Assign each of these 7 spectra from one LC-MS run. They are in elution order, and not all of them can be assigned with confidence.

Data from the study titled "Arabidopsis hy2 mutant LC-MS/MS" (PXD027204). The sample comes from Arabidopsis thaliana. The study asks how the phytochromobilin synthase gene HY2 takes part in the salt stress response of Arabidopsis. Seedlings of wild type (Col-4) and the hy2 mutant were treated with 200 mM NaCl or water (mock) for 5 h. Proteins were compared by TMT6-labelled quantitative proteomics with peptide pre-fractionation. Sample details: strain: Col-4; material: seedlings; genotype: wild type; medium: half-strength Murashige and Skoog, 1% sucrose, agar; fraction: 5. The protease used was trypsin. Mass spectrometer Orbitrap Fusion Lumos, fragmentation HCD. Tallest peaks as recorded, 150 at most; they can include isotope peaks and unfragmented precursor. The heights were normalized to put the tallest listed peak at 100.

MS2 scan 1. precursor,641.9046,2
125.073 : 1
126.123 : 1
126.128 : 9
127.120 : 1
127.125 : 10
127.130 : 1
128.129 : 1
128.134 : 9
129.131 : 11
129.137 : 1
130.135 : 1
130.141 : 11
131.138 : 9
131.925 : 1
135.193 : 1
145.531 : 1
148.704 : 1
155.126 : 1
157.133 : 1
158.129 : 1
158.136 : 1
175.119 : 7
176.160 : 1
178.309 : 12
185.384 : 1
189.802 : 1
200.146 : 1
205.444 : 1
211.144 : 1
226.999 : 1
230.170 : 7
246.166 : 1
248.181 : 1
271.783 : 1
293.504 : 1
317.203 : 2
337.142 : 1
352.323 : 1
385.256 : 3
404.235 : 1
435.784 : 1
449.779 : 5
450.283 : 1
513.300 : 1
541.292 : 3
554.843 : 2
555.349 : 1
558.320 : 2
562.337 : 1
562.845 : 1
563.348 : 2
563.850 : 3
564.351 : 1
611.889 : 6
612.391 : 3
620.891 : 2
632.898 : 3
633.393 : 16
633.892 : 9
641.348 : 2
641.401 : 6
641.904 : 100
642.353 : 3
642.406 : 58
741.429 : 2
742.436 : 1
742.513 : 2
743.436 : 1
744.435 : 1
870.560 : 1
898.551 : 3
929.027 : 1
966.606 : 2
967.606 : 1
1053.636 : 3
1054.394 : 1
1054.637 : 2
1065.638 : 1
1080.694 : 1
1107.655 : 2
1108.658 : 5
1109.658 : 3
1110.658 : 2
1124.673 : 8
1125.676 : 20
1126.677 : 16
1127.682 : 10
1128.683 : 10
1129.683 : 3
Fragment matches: no ion series assigned
Candidate sequences: no peptide assigned
Precursor neutral mass: 1281.795 Da

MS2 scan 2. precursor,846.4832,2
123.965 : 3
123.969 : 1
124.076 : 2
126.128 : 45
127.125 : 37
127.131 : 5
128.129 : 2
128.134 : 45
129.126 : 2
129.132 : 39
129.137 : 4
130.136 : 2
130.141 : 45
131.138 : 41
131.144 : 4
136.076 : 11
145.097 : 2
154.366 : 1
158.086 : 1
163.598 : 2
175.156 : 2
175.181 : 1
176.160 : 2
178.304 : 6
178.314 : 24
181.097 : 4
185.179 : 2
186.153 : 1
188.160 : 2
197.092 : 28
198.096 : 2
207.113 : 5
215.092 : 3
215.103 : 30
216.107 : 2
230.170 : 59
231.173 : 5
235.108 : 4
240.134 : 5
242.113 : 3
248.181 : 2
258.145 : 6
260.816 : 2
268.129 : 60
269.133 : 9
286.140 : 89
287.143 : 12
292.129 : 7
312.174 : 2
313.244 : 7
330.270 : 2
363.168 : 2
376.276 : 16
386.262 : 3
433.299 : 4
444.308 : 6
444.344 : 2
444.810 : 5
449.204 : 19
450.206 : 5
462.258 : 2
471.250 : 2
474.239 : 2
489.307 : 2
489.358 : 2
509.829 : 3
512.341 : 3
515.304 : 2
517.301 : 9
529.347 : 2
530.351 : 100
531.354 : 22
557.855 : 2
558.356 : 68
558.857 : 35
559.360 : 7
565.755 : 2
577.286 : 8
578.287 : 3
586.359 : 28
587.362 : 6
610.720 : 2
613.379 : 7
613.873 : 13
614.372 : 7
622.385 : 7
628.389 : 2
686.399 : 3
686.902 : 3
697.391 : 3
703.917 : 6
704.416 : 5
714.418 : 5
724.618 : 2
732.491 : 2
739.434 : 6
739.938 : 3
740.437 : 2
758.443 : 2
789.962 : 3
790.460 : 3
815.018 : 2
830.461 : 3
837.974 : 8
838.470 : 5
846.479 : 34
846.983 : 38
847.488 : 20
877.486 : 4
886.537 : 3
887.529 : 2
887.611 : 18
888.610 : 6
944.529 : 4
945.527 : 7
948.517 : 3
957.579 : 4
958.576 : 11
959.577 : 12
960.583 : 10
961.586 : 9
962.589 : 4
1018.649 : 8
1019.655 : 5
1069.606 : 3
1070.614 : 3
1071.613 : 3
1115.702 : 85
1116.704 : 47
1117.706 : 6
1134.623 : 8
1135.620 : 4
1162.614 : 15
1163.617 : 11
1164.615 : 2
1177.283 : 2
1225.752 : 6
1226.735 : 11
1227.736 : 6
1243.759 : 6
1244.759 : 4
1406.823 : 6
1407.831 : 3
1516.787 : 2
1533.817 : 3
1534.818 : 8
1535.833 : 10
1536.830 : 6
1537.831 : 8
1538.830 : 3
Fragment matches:
m/z 126.13: reporter
m/z 127.13: reporter
m/z 127.13: reporter
m/z 128.13: reporter
m/z 128.13: reporter
m/z 129.13: reporter
m/z 129.13: reporter
m/z 129.14: reporter
m/z 130.14: reporter
m/z 130.14: reporter
m/z 131.14: reporter
m/z 131.14: reporter
m/z 136.08: imm(Y)
m/z 197.09: b2-H2O
m/z 198.10: b2-H2O isotope
m/z 207.11: int. AY-CO
m/z 215.10: b2
m/z 216.11: b2 isotope
m/z 230.17: cleaved tag
m/z 231.17: cleaved tag isotope
m/z 235.11: int. AY
m/z 258.15: a3
m/z 268.13: b3-H2O
m/z 269.13: b3-H2O isotope
m/z 286.14: b3
m/z 287.14: b3 isotope
m/z 292.13: int. YQ
m/z 363.17: int. AYQ
m/z 376.28: y1
m/z 433.30: y2
m/z 449.20: b4
m/z 450.21: b4 isotope
m/z 489.31: int. MK[+229.1629]
m/z 509.83: y5^2
m/z 512.34: y3-H2O
m/z 530.35: y3
m/z 531.35: y3 isotope
m/z 558.36: y6^2
m/z 558.86: y6^2 isotope
m/z 559.36: y6^2 2nd isotope
m/z 586.36: int. PMK[+229.1629]
m/z 587.36: int. PMK[+229.1629] isotope
m/z 613.87: y7-NH3^2
m/z 614.37: y7-NH3^2 isotope
m/z 622.39: y7^2
m/z 703.92: y8^2
m/z 704.42: y8^2 isotope
m/z 714.42: int. QPMK[+229.1629]
m/z 739.43: y9^2
m/z 739.94: y9^2 isotope
m/z 740.44: int. PMK[+229.1629]PG
m/z 789.96: y10^2
m/z 790.46: y10^2 isotope
m/z 837.97: precursor-NH3^2
m/z 838.47: precursor-NH3^2 isotope
m/z 846.48: precursor^2
m/z 846.98: precursor^2 isotope
m/z 847.49: precursor^2 2nd isotope
m/z 887.61: y4
m/z 888.61: y4 isotope
m/z 1018.65: y5
m/z 1019.66: y5 isotope
m/z 1115.70: y6
m/z 1116.70: y6 isotope
m/z 1117.71: y6 2nd isotope
m/z 1134.62: a8
m/z 1135.62: a8 isotope
m/z 1162.61: b8
m/z 1163.62: b8 isotope
m/z 1164.62: b8 2nd isotope
m/z 1226.74: y7-NH3
m/z 1227.74: y7-NH3 isotope
m/z 1243.76: y7
m/z 1244.76: y7 isotope
m/z 1406.82: y8
m/z 1407.83: y8 isotope
Candidate sequences:
- [+42.0106]-ATAYQPMK[+229.1629]PGK[+229.1629] 0.99
Precursor error: +2.1 ppm | Intensity explained: 82% | Precursor neutral mass: 1690.952 Da | Order not fixed by the main ion series: none

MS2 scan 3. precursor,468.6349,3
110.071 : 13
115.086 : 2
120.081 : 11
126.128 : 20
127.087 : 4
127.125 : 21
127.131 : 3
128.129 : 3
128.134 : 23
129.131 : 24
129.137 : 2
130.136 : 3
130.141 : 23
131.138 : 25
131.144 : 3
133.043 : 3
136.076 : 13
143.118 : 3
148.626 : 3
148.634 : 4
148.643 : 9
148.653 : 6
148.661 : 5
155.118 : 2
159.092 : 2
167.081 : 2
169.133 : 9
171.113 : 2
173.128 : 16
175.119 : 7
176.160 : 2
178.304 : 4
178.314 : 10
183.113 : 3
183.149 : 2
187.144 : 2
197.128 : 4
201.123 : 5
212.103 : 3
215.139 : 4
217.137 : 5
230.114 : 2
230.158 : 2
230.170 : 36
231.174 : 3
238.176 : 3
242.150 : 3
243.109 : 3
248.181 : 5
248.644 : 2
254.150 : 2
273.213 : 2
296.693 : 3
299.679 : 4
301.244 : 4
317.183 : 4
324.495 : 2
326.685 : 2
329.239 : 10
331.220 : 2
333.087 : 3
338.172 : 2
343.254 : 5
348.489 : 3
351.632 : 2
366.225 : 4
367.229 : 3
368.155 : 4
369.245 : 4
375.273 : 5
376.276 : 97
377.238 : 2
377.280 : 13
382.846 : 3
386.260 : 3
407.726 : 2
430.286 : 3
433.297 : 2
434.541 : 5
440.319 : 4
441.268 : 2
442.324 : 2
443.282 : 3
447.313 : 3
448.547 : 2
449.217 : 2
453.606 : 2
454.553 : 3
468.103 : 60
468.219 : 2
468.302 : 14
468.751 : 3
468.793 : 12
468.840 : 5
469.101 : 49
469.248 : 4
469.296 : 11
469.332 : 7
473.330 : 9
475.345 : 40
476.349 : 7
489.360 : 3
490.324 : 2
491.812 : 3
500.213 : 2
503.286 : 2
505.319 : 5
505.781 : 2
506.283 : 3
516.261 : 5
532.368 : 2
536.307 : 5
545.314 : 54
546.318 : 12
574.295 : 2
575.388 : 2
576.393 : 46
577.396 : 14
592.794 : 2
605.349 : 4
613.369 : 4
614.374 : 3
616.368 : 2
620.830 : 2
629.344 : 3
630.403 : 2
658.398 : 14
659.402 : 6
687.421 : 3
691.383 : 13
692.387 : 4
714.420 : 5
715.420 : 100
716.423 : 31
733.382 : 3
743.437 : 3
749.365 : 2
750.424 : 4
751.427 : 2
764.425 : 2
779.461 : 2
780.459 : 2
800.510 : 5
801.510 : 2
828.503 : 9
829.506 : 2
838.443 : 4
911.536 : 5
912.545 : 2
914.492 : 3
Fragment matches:
m/z 126.13: reporter
m/z 127.13: reporter
m/z 127.13: reporter
m/z 128.13: reporter
m/z 128.13: reporter
m/z 129.13: reporter
m/z 129.14: reporter
m/z 130.14: reporter
m/z 130.14: reporter
m/z 131.14: reporter
m/z 131.14: reporter
m/z 143.12: int. LG-CO
m/z 171.11: int. LG
m/z 173.13: int. TV-CO
m/z 183.11: int. TV-H2O
m/z 187.14: int. IT-CO
m/z 197.13: int. IT-H2O
m/z 201.12: int. TV
m/z 215.14: int. IT
m/z 230.17: cleaved tag
m/z 231.17: cleaved tag isotope
m/z 238.18: y2^2
m/z 301.24: a1
m/z 329.24: b1
m/z 376.28: y1
m/z 377.28: y1 isotope
m/z 430.29: b2
m/z 475.35: y2
m/z 476.35: y2 isotope
m/z 545.31: b3
m/z 546.32: b3 isotope
m/z 576.39: y3
m/z 577.40: y3 isotope
m/z 630.40: a4
m/z 658.40: b4
m/z 659.40: b4 isotope
m/z 687.42: a5
m/z 715.42: b5
m/z 716.42: b5 isotope
m/z 800.51: a6
m/z 801.51: a6 isotope
m/z 828.50: b6
m/z 829.51: b6 isotope
m/z 911.54: b7-H2O
m/z 912.55: b7-H2O isotope
Candidate sequences:
- [+229.1629]-VTDLGITVK[+229.1629] 0.95
Precursor error: +2.0 ppm | Intensity explained: 58% | Precursor neutral mass: 1402.883 Da | Order not fixed by the main ion series: none

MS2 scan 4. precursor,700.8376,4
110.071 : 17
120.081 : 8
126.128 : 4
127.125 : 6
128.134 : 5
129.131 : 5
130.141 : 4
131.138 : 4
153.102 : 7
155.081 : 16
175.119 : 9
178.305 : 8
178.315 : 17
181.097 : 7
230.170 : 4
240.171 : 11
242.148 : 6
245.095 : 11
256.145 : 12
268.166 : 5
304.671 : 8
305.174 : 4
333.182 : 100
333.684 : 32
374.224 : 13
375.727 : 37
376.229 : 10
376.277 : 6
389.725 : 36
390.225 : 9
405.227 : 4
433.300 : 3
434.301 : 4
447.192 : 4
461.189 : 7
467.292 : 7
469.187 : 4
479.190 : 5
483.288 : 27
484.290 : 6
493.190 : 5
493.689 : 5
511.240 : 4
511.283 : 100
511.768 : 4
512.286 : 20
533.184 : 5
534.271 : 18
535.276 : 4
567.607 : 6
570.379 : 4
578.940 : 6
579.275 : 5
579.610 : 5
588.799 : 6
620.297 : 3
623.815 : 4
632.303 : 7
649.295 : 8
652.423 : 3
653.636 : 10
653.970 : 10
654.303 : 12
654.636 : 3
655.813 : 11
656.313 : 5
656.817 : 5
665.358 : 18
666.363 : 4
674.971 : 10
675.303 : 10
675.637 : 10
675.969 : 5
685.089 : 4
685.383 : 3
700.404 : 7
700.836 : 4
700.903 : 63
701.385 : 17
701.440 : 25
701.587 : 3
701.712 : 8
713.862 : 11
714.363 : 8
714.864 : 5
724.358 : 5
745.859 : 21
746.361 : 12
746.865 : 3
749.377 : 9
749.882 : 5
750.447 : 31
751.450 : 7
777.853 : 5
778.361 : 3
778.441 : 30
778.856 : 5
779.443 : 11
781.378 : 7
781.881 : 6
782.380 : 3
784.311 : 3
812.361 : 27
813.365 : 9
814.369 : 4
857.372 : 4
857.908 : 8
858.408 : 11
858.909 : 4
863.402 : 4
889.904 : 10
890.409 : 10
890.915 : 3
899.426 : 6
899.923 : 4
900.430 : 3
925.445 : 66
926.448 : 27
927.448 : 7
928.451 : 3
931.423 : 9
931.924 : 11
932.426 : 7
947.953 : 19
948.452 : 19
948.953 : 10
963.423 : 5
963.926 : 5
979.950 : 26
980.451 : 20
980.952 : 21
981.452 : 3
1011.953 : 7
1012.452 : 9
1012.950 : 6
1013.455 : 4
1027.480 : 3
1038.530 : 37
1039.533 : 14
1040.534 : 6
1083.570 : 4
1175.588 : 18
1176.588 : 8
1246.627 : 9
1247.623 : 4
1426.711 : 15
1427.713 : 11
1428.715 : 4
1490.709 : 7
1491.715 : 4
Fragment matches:
m/z 110.07: imm(H)
m/z 126.13: reporter
m/z 127.13: reporter
m/z 128.13: reporter
m/z 129.13: reporter
m/z 130.14: reporter
m/z 131.14: reporter
m/z 155.08: int. PG
m/z 175.12: y1
m/z 230.17: cleaved tag
m/z 245.10: int. PM[+15.9949]
m/z 256.15: b3^2
m/z 268.17: int. PGL
m/z 304.67: b4^2
m/z 305.17: b4^2 isotope
m/z 333.18: b5^2
m/z 333.68: b5^2 isotope
m/z 374.22: b2
m/z 389.73: b6^2
m/z 390.23: b6^2 isotope
m/z 405.23: y3
m/z 483.29: a3
m/z 484.29: a3 isotope
m/z 511.28: b3
m/z 511.77: b8^2
m/z 512.29: b3 isotope
m/z 533.18: int. PM[+15.9949]GC[+57.0215]A
m/z 534.27: y4
m/z 535.28: y4 isotope
m/z 620.30: b10^2
m/z 623.82: y10^2
m/z 649.30: y5
m/z 655.81: b11^2
m/z 656.31: b11^2 isotope
m/z 656.82: b11^2 2nd isotope
m/z 665.36: b5
m/z 666.36: b5 isotope
m/z 674.97: y17^3
m/z 675.30: y17^3 isotope
m/z 675.64: y17^3 2nd isotope
m/z 675.97: y17^3 3rd isotope
m/z 700.84: precursor^4
m/z 713.86: y12-CH4SO^2
m/z 714.36: y12-CH4SO^2 isotope
m/z 714.86: y12-CH4SO^2 2nd isotope
m/z 745.86: y12^2
m/z 746.36: y12^2 isotope
m/z 746.87: y12^2 2nd isotope
m/z 749.38: y13-CH4SO^2
m/z 749.88: y13-CH4SO^2 isotope
m/z 750.45: a6
m/z 751.45: a6 isotope
m/z 777.85: b13^2
m/z 778.36: b13^2 isotope
m/z 778.44: b6
m/z 778.86: b13^2 2nd isotope
m/z 779.44: b6 isotope
m/z 781.38: y13^2
m/z 781.88: y13^2 isotope
m/z 782.38: y13^2 2nd isotope
m/z 812.36: y6
m/z 813.37: y6 isotope
m/z 814.37: y6 2nd isotope
m/z 857.91: y15-CH4SO^2
m/z 858.41: y15-CH4SO^2 isotope
m/z 858.91: y15-CH4SO^2 2nd isotope
m/z 889.90: y15^2
m/z 890.41: y15^2 isotope
m/z 890.92: y15^2 2nd isotope
m/z 925.45: y7
m/z 926.45: y7 isotope
m/z 927.45: y7 2nd isotope
m/z 928.45: y7 3rd isotope
m/z 931.42: y16-CH4SO^2
m/z 931.92: y16-CH4SO^2 isotope
m/z 932.43: y16-CH4SO^2 2nd isotope
m/z 963.42: y16^2
m/z 963.93: y16^2 isotope
m/z 979.95: y17-CH4SO^2
m/z 980.45: y17-CH4SO^2 isotope
m/z 980.95: y17-CH4SO^2 2nd isotope
m/z 981.45: y17-CH4SO^2 3rd isotope
m/z 1011.95: y17^2
m/z 1012.45: y17^2 isotope
m/z 1012.95: y17^2 2nd isotope
m/z 1013.46: y17^2 3rd isotope
m/z 1038.53: y8
m/z 1039.53: y8 isotope
m/z 1040.53: y8 2nd isotope
m/z 1175.59: y9
m/z 1176.59: y9 isotope
m/z 1246.63: y10
m/z 1247.62: y10 isotope
m/z 1426.71: y12-CH4SO
m/z 1427.71: y12-CH4SO isotope
m/z 1428.72: y12-CH4SO 2nd isotope
m/z 1490.71: y12
m/z 1491.72: y12 isotope
Candidate sequences:
- [+229.1629]-SGHPGLPM[+15.9949]GC[+57.0215]APM[+15.9949]AHILYDEVMR 0.99
Precursor error: +1.6 ppm | Intensity explained: 73% | Precursor neutral mass: 2799.321 Da | Order not fixed by the main ion series: S1-G2, G9-C10, P12-M13, V21-M22

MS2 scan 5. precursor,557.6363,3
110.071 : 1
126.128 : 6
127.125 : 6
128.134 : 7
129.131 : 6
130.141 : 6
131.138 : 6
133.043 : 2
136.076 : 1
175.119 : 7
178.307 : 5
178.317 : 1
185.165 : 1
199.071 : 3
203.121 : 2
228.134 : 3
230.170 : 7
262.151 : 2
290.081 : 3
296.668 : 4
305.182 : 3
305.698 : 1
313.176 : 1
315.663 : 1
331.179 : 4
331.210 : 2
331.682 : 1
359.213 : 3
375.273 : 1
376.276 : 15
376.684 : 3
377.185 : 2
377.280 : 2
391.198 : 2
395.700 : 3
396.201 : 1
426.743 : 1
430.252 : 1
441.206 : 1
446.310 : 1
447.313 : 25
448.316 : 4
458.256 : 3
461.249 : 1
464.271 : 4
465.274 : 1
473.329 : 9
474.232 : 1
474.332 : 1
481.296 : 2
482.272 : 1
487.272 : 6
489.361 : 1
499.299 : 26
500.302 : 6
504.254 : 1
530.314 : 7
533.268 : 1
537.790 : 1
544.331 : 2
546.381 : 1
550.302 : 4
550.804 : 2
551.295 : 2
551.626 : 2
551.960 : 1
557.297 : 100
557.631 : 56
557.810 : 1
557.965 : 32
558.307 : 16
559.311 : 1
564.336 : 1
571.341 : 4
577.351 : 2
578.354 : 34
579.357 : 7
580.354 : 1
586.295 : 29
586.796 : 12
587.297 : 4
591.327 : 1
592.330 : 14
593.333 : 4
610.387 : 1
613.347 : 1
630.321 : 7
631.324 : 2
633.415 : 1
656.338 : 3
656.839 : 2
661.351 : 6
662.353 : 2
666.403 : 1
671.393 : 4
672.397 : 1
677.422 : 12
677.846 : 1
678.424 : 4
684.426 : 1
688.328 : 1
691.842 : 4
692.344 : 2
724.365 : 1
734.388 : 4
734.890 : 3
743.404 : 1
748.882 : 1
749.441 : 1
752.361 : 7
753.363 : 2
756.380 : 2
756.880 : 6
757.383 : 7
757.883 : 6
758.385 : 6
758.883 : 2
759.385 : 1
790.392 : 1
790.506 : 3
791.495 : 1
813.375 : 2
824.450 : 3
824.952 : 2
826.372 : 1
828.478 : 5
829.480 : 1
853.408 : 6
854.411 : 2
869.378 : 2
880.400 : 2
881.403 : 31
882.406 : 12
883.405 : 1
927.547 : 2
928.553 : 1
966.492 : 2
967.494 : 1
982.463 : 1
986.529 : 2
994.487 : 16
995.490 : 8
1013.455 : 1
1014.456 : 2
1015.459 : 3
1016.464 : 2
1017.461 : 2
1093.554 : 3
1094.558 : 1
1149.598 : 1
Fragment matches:
m/z 126.13: reporter
m/z 127.13: reporter
m/z 128.13: reporter
m/z 129.13: reporter
m/z 130.14: reporter
m/z 131.14: reporter
m/z 133.04: imm(C(cam))
m/z 230.17: cleaved tag
m/z 376.28: y1
m/z 377.28: y1 isotope
m/z 447.31: y2
m/z 448.32: y2 isotope
m/z 464.27: b2
m/z 465.27: b2 isotope
m/z 564.34: a3
m/z 578.35: y3
m/z 579.36: y3 isotope
m/z 592.33: b3
m/z 593.33: b3 isotope
m/z 677.42: y4
m/z 678.42: y4 isotope
m/z 724.37: a4
m/z 752.36: b4
m/z 753.36: b4 isotope
m/z 790.51: y5
m/z 853.41: a5
m/z 854.41: a5 isotope
m/z 881.40: b5
m/z 882.41: b5 isotope
m/z 883.41: b5 2nd isotope
m/z 966.49: a6
m/z 967.49: a6 isotope
m/z 994.49: b6
m/z 995.49: b6 isotope
m/z 1093.55: b7
m/z 1094.56: b7 isotope
Candidate sequences:
- [+229.1629]-SFQC[+57.0215]ELVMAK[+229.1629] 0.90
Precursor error: -4.0 ppm | Intensity explained: 34% | Precursor neutral mass: 1669.887 Da | Order not fixed by the main ion series: S1-F2
Probably mixed in: [+229.1629]-NNLISGVIPSDVGR, 3+, precursor 557.32. Ions: y1 175.12, y3 331.21, b2 458.26, y5 533.27, b3 571.34, y6 630.32, b4 684.43, y7 743.40, b6 828.48, b7 927.55, y10 986.53

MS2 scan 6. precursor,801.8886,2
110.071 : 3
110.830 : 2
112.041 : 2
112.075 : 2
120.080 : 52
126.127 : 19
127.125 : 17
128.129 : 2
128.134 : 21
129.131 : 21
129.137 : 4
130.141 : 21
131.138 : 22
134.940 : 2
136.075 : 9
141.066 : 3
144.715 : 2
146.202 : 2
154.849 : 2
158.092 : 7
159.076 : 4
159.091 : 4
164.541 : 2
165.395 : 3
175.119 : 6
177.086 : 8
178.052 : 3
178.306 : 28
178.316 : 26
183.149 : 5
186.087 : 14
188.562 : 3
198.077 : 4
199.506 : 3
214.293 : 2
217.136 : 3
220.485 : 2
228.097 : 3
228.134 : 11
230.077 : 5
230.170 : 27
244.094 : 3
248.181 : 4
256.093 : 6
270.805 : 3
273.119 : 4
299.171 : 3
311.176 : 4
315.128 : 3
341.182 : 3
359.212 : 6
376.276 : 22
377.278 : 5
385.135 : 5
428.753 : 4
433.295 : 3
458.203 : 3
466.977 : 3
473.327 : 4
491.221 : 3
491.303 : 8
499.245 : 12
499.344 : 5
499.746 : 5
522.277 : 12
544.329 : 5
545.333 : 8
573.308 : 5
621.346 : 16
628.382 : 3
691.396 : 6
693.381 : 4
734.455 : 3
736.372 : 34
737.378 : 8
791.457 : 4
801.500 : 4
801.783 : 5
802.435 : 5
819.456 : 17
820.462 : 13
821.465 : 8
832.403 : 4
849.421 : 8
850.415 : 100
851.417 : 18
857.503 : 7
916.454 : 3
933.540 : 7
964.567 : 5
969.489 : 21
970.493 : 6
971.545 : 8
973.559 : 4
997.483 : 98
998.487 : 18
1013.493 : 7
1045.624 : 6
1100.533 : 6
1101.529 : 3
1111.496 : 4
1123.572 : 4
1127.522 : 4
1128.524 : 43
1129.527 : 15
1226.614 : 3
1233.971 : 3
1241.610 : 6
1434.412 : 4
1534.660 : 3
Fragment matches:
m/z 120.08: imm(F)
m/z 126.13: reporter
m/z 127.13: reporter
m/z 128.13: reporter
m/z 128.13: reporter
m/z 129.13: reporter
m/z 129.14: reporter
m/z 130.14: reporter
m/z 131.14: reporter
m/z 136.08: imm(Y)
m/z 158.09: int. NA-CO
m/z 159.08: y2-H2O
m/z 177.09: y2
m/z 186.09: int. NA
m/z 228.13: int. IN
m/z 230.08: int. DN
m/z 230.17: cleaved tag
m/z 273.12: int. NAS
m/z 299.17: int. INA
m/z 359.21: b1
m/z 522.28: b2
m/z 621.35: b3
m/z 736.37: b4
m/z 737.38: b4 isotope
m/z 832.40: b5-H2O
m/z 850.42: b5
m/z 851.42: b5 isotope
m/z 969.49: a6
m/z 970.49: a6 isotope
m/z 997.48: b6
m/z 998.49: b6 isotope
m/z 1100.53: a7
m/z 1101.53: a7 isotope
m/z 1111.50: b7-NH3
m/z 1128.52: b7
m/z 1129.53: b7 isotope
m/z 1241.61: b8
Candidate sequences:
- [+229.1629]-EYVDNFMINASA 0.98
Precursor error: +1.7 ppm | Intensity explained: 64% | Precursor neutral mass: 1601.763 Da | Order not fixed by the main ion series: N9-A10, S11-A12

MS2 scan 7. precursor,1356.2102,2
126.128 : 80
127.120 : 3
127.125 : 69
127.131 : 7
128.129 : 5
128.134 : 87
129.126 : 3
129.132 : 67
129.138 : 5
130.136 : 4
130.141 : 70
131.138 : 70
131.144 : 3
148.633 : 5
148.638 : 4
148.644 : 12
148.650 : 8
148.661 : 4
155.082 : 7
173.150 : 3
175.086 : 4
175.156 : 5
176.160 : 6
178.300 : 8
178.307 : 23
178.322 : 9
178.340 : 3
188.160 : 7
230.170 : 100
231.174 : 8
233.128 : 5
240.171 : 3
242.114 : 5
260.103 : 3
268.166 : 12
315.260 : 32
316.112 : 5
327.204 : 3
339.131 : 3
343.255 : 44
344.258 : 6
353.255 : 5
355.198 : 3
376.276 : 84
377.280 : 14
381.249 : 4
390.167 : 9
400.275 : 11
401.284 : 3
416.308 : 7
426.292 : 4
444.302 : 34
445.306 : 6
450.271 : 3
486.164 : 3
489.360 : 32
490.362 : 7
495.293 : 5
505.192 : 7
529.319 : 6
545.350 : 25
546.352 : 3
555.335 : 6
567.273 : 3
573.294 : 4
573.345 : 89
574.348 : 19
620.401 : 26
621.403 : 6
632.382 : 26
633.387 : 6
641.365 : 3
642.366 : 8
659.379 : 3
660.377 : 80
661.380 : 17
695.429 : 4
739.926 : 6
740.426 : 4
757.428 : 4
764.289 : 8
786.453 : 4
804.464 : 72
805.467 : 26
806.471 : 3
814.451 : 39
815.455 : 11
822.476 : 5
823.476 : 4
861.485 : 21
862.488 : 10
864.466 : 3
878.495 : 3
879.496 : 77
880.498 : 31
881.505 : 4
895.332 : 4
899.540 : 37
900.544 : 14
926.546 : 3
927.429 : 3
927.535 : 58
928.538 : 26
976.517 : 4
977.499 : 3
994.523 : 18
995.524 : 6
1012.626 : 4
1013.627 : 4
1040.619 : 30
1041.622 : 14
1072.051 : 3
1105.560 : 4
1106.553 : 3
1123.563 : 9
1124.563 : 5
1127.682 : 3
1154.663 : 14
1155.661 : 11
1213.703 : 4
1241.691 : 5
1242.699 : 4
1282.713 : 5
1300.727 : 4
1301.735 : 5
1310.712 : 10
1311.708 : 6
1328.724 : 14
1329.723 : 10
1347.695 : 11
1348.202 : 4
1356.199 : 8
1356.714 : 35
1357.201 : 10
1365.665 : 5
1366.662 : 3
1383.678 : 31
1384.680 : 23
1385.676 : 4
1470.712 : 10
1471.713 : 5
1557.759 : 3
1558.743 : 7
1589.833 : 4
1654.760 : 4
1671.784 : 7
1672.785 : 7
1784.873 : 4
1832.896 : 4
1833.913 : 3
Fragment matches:
m/z 126.13: reporter
m/z 127.12: reporter
m/z 127.13: reporter
m/z 127.13: reporter
m/z 128.13: reporter
m/z 128.13: reporter
m/z 129.13: reporter
m/z 129.13: reporter
m/z 129.14: reporter
m/z 130.14: reporter
m/z 130.14: reporter
m/z 131.14: reporter
m/z 131.14: reporter
m/z 155.08: int. PG
m/z 230.17: cleaved tag
m/z 231.17: cleaved tag isotope
m/z 242.11: int. SPG
m/z 268.17: int. PGL
m/z 315.26: a1
m/z 343.26: b1
m/z 344.26: b1 isotope
m/z 355.20: int. SPGL
m/z 376.28: y1
m/z 377.28: y1 isotope
m/z 381.25: int. PGLI
m/z 390.17: int. PYE
m/z 416.31: a2
m/z 426.29: b2-H2O
m/z 444.30: b2
m/z 445.31: b2 isotope
m/z 489.36: y2
m/z 490.36: y2 isotope
m/z 495.29: int. PGLIN
m/z 505.19: int. PYED
m/z 545.35: a3
m/z 546.35: a3 isotope
m/z 555.34: b3-H2O
m/z 573.35: b3
m/z 574.35: b3 isotope
m/z 632.38: a4
m/z 633.39: a4 isotope
m/z 642.37: b4-H2O
m/z 660.38: b4
m/z 661.38: b4 isotope
m/z 757.43: b5
m/z 786.45: a6
m/z 804.46: y4-H2O
m/z 805.47: y4-H2O isotope
m/z 806.47: y4-H2O 2nd isotope
m/z 814.45: b6
m/z 815.46: b6 isotope
m/z 822.48: y4
m/z 823.48: y4 isotope
m/z 879.50: y5
m/z 880.50: y5 isotope
m/z 881.51: y5 2nd isotope
m/z 899.54: a7
m/z 900.54: a7 isotope
m/z 927.54: b7
m/z 928.54: b7 isotope
m/z 976.52: y6-H2O
m/z 977.50: y6-NH3
m/z 994.52: y6
m/z 995.52: y6 isotope
m/z 1012.63: a8
m/z 1013.63: a8 isotope
m/z 1040.62: b8
m/z 1041.62: b8 isotope
m/z 1105.56: y7-H2O
m/z 1123.56: y7
m/z 1124.56: y7 isotope
m/z 1154.66: b9
m/z 1155.66: b9 isotope
m/z 1213.70: a10
m/z 1241.69: b10
m/z 1242.70: b10 isotope
m/z 1300.73: a11
m/z 1301.74: a11 isotope
m/z 1310.71: b11-H2O
m/z 1311.71: b11-H2O isotope
m/z 1328.72: b11
m/z 1329.72: b11 isotope
m/z 1347.70: precursor-NH3^2
m/z 1348.20: precursor-NH3^2 isotope
m/z 1356.20: precursor^2
m/z 1365.67: y9-H2O
m/z 1366.66: y9-H2O isotope
m/z 1383.68: y9
m/z 1384.68: y9 isotope
m/z 1385.68: y9 2nd isotope
m/z 1470.71: y10
m/z 1471.71: y10 isotope
m/z 1557.76: y11
m/z 1654.76: y12-NH3
m/z 1671.78: y12
m/z 1672.79: y12 isotope
m/z 1784.87: y13
m/z 1832.90: b15
m/z 1833.91: b15 isotope
Candidate sequences:
- [+229.1629]-LTESPGLINSSPYEDGWM[+15.9949]IK[+229.1629] 0.65
- [+229.1629]-LTESPGLINSSPYEDGW[+15.9949]MIK[+229.1629] 0.35
Precursor neutral mass: 2710.406 Da